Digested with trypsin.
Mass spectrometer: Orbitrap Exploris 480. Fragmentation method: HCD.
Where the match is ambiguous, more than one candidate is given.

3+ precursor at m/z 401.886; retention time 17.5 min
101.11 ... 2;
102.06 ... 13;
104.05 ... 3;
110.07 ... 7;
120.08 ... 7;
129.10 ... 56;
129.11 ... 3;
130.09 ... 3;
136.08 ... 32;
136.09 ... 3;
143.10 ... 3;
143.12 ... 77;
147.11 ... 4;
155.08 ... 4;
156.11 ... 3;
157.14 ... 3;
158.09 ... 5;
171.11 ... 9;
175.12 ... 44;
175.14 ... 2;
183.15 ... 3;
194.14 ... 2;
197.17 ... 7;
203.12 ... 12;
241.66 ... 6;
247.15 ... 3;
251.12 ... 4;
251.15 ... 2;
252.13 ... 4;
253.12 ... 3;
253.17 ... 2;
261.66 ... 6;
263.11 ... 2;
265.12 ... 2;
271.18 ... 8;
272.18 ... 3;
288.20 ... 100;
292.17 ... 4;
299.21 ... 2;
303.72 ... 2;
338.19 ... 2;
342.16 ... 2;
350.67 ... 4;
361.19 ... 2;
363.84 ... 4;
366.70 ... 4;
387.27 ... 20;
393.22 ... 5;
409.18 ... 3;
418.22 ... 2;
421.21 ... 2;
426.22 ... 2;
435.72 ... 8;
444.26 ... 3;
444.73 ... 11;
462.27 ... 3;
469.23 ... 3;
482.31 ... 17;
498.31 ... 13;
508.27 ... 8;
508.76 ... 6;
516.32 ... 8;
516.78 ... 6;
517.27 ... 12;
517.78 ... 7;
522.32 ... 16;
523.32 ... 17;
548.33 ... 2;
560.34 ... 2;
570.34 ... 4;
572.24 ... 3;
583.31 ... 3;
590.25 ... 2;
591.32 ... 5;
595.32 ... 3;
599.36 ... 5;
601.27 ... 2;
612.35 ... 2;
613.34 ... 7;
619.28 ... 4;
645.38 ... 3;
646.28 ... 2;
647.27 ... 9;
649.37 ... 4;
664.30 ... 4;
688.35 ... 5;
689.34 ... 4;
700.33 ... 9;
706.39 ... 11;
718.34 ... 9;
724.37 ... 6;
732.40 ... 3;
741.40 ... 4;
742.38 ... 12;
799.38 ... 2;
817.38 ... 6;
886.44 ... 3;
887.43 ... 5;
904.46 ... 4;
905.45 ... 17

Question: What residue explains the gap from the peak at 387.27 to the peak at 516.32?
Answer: The residue matching the gap of 129.05 is glutamate (E), residue mass 129.04.

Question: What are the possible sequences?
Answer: GIKYEN[Ammonia-loss]EVIR
Posterior probability: 0.90

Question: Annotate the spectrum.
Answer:
101.11  imm(K)
102.06  imm(E)
129.11  imm(R)
136.08  imm(Y)
143.12  a2
158.09  y1-NH3
171.11  b2
175.12  y1
194.14  y3++
271.18  y2-NH3
288.20  y2
292.17  int KY
299.21  b3
387.27  y3
421.21  int KYE
444.26  b4-H2O
462.27  b4
498.31  y4-H2O
508.76  y8-NH3++
516.32  y4
517.27  y8++
591.32  b5
595.32  y5-H2O
613.34  y5
724.37  y6-H2O
742.38  y6
817.38  b7
887.43  y7-H2O
905.45  y7